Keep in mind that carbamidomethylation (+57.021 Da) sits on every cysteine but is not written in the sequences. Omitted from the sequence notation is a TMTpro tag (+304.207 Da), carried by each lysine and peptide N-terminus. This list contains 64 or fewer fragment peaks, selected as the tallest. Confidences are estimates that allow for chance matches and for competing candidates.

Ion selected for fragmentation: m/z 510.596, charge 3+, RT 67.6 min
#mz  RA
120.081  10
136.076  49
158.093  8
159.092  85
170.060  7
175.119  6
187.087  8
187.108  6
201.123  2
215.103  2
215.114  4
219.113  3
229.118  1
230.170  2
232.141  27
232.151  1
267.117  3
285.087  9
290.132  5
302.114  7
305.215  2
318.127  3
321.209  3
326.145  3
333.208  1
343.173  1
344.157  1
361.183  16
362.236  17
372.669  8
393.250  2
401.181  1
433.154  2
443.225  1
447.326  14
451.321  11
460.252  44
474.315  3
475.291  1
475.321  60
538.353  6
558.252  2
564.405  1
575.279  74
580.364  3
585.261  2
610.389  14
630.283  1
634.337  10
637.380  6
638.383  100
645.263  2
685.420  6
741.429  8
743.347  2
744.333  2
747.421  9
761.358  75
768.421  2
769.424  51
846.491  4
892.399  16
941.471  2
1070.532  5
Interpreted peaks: 175.119 -> y1 | 232.141 -> y2 | 361.183 -> y3 | 460.252 -> y4 | 575.279 -> y5 | 761.358 -> y6 | 892.399 -> y7 | 362.236 -> b1 | 475.321 -> b2 | 638.383 -> b3 | 769.424 -> b4 | 1070.532 -> b6 | 158.093 -> y1-17 | 215.114 -> y2-17 | 343.173 -> y3-18 | 344.157 -> y3-17 | 443.225 -> y4-17 | 558.252 -> y5-17 | 743.347 -> y6-18 | 744.333 -> y6-17 | 372.669 -> y6-17^2 | 447.326 -> a2 | 610.389 -> a3 | 741.429 -> a4 | 187.108 -> internal DV-28 | 201.123 -> internal VE-28 | 215.103 -> internal DV | 229.118 -> internal VE | 290.132 -> internal MW-28 | 302.114 -> internal WD | 318.127 -> internal MW | 401.181 -> internal WDV | 433.154 -> internal MWD | 136.076 -> imm. Y | 159.092 -> imm. W | 305.215 -> cleaved tag
First choice: GIYMWDVEGR
Match probability: 99%
Monoisotopic mass: 1528.7669 Da
Share of listed intensity explained: 86%
Protein: Ornithine aminotransferase, mitochondrial (Oat, P29758)
Protein's organism: Mus musculus
Residues the ladder does not order: none

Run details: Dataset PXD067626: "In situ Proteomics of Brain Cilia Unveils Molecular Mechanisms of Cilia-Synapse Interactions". Sample species: Mus musculus. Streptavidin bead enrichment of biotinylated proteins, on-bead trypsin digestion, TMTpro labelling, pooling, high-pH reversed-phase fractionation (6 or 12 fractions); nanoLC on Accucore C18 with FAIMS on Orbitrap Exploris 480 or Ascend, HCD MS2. Conditions of this sample: extract: streptavidin-enriched biotinylated proteins; fraction: fraction 6. The peptides result from digestion with trypsin. Dissociation method: HCD.